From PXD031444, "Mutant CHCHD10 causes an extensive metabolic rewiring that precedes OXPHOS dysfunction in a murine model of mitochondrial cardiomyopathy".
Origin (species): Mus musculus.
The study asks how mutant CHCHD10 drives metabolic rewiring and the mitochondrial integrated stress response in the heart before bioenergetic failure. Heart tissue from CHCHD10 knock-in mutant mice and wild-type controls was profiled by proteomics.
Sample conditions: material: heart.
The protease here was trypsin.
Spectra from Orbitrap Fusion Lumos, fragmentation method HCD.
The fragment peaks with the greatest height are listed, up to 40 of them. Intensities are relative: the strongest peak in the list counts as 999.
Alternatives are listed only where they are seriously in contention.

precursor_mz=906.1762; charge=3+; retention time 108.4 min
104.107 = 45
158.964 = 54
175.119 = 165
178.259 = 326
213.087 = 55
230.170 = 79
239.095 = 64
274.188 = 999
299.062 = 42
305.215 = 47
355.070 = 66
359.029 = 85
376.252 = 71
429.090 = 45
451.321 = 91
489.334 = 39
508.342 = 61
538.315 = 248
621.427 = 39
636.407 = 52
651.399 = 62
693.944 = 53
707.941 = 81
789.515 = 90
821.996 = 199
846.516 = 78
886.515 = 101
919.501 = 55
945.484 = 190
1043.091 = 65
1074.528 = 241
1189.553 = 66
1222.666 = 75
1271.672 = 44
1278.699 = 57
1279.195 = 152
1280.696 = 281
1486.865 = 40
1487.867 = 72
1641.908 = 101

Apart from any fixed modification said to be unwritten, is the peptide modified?
The answer is yes: a TMTpro tag on the N-terminus.

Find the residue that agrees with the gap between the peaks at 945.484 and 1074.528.
gap=129.044; residue=glutamate (E); residue mass=129.043

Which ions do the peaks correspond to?
175.119  y(1)
274.188  y(2)
945.484  y(8)
1074.528  y(9)
1189.553  y(10)
376.252  b(1)
489.334  b(2)
636.407  b(3)
538.315  b(7)++
651.399  b(9)++
707.941  b(10)++
821.996  b(12)++
886.515  b(13)++
846.516  b(5)-NH3
213.087  int(PD)
305.215  cleaved tag

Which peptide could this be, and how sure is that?
1. [TMTpro]-ALFARPDLLLLDEPTNMLDVR: very strong, 99%

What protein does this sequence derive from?
ATP-binding cassette sub-family F member 3 (Abcf3, Q8K268), residues 341 to 361.